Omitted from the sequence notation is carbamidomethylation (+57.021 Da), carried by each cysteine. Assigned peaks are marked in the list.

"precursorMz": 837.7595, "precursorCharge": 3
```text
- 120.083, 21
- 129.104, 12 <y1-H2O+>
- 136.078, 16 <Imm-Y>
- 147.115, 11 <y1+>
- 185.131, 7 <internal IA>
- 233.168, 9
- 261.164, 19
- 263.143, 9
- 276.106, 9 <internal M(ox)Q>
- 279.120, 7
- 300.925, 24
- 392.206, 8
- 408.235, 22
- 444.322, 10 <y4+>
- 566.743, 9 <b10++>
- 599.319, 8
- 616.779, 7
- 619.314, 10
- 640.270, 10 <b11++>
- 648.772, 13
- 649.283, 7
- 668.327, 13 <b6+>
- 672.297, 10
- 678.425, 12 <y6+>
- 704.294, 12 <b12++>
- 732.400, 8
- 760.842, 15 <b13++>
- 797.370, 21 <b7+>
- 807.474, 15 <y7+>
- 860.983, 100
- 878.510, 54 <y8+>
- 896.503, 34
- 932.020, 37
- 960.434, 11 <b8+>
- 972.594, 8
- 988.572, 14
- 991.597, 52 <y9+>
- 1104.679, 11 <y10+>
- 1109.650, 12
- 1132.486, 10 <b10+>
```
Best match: M(ox)VHNGIEYGDM(ox)QLIAEAYALLK [high, 99%]
Modifications: oxidation on M1 and oxidation on M11; Monoisotopic mass: 2510.2185 Da; Intensity explained: 45%; Backbone bonds with an ion: 12 of 21; Protein match: 6-phosphogluconate dehydrogenase, decarboxylating (gndA, A0A1D2LDY5)

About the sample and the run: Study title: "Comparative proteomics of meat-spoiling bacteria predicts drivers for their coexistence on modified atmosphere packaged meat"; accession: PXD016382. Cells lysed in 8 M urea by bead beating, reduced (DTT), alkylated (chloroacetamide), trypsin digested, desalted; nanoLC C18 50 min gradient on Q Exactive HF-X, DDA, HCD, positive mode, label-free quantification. Sample details: material: bacterial cells; medium: meat simulation medium; time: exponential growth phase. Protease for the digest: trypsin. MS/MS on Q Exactive HF-X, fragmentation by HCD.